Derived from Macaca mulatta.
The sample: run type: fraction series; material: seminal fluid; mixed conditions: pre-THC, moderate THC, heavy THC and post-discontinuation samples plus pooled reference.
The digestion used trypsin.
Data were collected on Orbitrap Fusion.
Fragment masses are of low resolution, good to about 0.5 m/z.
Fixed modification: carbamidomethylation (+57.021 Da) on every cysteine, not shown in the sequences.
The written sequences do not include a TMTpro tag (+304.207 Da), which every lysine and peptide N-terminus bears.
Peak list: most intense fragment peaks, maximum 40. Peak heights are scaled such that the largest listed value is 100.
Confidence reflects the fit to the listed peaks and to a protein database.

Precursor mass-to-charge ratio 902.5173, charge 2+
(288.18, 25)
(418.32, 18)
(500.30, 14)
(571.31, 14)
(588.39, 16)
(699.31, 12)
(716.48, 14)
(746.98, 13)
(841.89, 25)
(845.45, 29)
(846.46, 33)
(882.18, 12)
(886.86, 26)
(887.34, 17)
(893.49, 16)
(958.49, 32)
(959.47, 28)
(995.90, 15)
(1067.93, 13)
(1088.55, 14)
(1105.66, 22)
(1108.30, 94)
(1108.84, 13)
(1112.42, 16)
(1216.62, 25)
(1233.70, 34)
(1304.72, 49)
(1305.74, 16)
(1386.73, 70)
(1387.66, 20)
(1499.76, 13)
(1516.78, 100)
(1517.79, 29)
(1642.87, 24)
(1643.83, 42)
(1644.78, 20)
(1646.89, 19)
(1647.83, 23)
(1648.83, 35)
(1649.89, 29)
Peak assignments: y2 +LR 288.18; y4 +PD 500.30; y5 +A 571.31; y6 +Q 699.31; y7 +F 846.46; y8 +L 959.47; y9 +E 1088.55; y10 +Q 1216.62; y12 +GL 1386.73; b1 +L 418.32; b3 +GL 588.39; b4 +Q 716.48; b5 +E 845.45; b6 +L 958.49; b7 +F 1105.66; b8 +Q 1233.70; b9 +A 1304.72; b11 +PD 1516.78; b11-NH3 1499.76; precursor-H2O²⁺ 893.49; b9 isotope 1305.74; y12 isotope 1387.66; b11 isotope 1517.79
Possible peptides:
1. LGLQELFQAPDLR | 99%
Modified residues: only the fixed ones
Formula: C76[13C]7H135N19[15N]2O23
Calculated monoisotopic mass: 1803.0215 Da
Bonds covered: 9 of 12
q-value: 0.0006
Order not fixed by the main ion series: G2-L3, P10-D11, L12-R13